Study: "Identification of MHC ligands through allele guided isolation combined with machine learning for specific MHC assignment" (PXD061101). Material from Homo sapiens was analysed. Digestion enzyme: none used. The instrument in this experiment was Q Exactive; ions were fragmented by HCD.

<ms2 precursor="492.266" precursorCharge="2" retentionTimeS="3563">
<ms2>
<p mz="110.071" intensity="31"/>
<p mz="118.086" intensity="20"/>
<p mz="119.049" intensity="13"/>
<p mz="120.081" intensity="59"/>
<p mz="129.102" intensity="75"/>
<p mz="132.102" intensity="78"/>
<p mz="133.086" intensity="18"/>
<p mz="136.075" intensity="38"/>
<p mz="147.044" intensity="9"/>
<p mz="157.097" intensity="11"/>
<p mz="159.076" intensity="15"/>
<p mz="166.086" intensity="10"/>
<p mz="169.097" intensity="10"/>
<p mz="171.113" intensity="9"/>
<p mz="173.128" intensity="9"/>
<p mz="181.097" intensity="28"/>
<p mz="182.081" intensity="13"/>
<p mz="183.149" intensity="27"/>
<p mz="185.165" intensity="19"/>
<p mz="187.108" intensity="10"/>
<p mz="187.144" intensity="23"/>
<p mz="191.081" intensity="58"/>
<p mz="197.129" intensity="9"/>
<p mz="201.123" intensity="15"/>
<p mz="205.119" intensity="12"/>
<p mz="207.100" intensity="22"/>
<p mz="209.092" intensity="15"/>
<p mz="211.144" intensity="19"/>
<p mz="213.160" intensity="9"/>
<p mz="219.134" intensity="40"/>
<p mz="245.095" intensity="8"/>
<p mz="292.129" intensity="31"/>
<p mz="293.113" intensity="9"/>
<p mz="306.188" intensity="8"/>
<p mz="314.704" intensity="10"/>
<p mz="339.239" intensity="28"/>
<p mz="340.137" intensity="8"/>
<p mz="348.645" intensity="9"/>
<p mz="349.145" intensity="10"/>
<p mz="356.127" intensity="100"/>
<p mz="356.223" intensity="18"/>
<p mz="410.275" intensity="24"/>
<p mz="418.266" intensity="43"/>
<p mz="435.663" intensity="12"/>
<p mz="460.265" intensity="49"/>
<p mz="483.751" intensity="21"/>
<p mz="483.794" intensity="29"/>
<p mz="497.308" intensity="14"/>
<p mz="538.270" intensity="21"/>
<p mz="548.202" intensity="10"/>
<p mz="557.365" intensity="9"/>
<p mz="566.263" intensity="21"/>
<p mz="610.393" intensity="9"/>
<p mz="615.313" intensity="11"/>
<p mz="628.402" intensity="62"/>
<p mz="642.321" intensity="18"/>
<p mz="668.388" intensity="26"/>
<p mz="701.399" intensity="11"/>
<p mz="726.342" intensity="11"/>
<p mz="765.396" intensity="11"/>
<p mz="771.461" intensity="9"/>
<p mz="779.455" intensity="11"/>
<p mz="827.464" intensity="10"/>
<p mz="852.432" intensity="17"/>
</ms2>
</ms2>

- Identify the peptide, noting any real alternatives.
  [-17.0265]-QPM[+15.9949]PLKASL
Estimated confidence: 99%

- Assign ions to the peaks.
  132.102 y1
219.134 y2
418.266 y4
628.402 y6
314.704 y6++
209.092 b2
356.127 b3
566.263 b5
765.396 b7
852.432 b8
201.123 y2-H2O
610.393 y6-H2O
191.081 b2-H2O
292.129 b3-CH4SO
701.399 b7-CH4SO
181.097 a2
538.270 a5
460.265 p-CH4SO++
483.751 p-NH3++
339.239 int. PLK
410.275 int. PLKA
497.308 int. PLKAS

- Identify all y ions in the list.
  y1, y2, y4 and y6.